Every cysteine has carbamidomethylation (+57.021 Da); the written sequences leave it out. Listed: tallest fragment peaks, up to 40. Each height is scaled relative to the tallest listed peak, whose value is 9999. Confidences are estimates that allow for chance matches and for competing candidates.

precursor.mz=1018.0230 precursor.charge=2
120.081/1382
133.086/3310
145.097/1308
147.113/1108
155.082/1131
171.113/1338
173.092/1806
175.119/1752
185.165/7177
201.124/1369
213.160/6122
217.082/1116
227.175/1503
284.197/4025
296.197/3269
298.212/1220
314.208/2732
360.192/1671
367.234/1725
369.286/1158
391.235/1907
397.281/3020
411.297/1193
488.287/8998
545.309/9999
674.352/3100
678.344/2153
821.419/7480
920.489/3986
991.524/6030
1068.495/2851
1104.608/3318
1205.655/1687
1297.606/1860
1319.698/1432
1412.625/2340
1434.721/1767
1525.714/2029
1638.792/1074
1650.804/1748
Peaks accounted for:
y_1 +K: 147.113
y_3 +PF: 391.235
y_4 +P: 488.287
y_5 +G: 545.309
y_6 +E: 674.352
y_7 +F: 821.419
y_8 +V: 920.489
y_9 +A: 991.524
y_10 +L: 1104.608
y_11 +T: 1205.655
y_12 +N: 1319.698
y_13 +D: 1434.721
y_15 +SE: 1650.804
b_2 +IV: 213.160
b_3 +T: 314.208
b_3-H2O: 296.197
b_4-H2O: 367.234
a_2: 185.165
internal-TA-CO: 145.097
internal-GP: 155.082
internal-AV: 171.113
internal-TA: 173.092
internal-VT: 201.124
internal-SE: 217.082
internal-LAV: 284.197
immonium F: 120.081
Peptide call: IVTASEDNTLAVFEGPPFK
Est. probability: 99%
PTMs: none; Formula: C93H143N21O30; Calculated monoisotopic mass: 2034.0310 Da; Precursor error: +0.2 ppm; Backbone bonds with an ion: 15 of 18; Residues whose order the peaks leave open: I1-V2, S5-E6, P17-F18

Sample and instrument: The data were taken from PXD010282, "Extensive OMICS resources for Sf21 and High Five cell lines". Species in the dataset: Spodoptera frugiperda and Trichoplusia ni. The sample: strain: Sf21; material: cells; extract: tryptic peptides, high pH reversed-phase prefractionated; method: MaxQuant Andromeda peak list, HCD FTMS. Protease used: trypsin. Fragments with a clear isotope pattern were recalculated as singly charged ions.